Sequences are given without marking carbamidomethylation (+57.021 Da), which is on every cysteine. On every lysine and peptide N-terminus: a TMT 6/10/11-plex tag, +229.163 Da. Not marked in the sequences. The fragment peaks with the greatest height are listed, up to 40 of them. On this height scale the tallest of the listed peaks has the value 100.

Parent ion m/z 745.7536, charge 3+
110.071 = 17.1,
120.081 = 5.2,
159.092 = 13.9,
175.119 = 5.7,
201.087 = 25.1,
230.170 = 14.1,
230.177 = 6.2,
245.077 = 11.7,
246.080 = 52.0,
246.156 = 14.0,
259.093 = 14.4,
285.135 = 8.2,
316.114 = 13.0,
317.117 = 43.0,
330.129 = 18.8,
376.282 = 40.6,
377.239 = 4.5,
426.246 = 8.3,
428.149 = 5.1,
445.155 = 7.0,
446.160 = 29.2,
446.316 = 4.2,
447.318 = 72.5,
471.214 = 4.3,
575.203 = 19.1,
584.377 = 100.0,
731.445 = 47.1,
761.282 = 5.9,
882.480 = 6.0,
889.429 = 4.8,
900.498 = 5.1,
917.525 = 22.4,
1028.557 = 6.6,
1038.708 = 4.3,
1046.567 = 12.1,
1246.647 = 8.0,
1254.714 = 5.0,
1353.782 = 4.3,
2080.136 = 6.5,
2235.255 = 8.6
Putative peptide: FYEDKIVPIGQPSQR
Confidence: fairly confident
PTMs: only the fixed ones
Theoretical neutral mass: 2234.2465 Da
Matched intensity: 8%
Source protein: Tensin-1 (TNS1, Q9HBL0)
Measured neutral mass: 2234.239 Da
Order taken from the database: Y2-I6, P8-Q14
Marked peaks: 175.119: y1, 882.480: y8, 377.239: b1, 1254.714: b6, 1353.782: b7, 2235.255: parent, 120.081: imm F, 230.170: whole tag

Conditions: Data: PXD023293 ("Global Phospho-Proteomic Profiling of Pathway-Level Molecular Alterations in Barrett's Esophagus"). The sample was taken from Homo sapiens. Recorded for this sample: material: esophageal biopsy; multiplexed: Barrett's esophagus, paired adjacent normal and non-Barrett's control biopsies. Digestion of the proteins employed trypsin. Spectra were acquired on Q Exactive HF-X. Fragment peaks have been charge-reduced to 1+ wherever their charge could be determined.